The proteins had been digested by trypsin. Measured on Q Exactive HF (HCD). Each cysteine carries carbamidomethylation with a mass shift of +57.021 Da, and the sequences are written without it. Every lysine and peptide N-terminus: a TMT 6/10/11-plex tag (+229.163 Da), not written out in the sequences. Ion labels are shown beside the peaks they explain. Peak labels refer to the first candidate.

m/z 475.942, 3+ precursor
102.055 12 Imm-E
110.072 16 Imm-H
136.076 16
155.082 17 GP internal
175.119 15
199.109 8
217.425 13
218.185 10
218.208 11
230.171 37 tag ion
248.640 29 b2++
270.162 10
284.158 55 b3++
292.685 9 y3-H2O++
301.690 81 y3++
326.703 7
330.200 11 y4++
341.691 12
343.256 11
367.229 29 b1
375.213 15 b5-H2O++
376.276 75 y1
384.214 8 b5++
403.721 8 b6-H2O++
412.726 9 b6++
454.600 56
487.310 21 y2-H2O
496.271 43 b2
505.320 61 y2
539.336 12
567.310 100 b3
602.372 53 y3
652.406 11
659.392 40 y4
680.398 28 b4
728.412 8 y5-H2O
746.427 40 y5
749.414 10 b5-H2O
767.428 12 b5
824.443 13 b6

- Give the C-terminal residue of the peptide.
  Lysine, K.

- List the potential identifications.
  HEALSGPEK, probability 99%

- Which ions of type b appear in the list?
  b1, b2, b3, b4, b5 and b6.

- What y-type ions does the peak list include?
  y1, y2, y3, y4 and y5.

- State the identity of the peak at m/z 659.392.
  m/z 659.392 is labelled y4, which refers to the last 4 residues (GPEK), charge 1+.

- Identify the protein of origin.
  Ubiquitin carboxyl-terminal hydrolase MINDY-1 (Mindy1, Q5BJQ2), residues 25 to 33.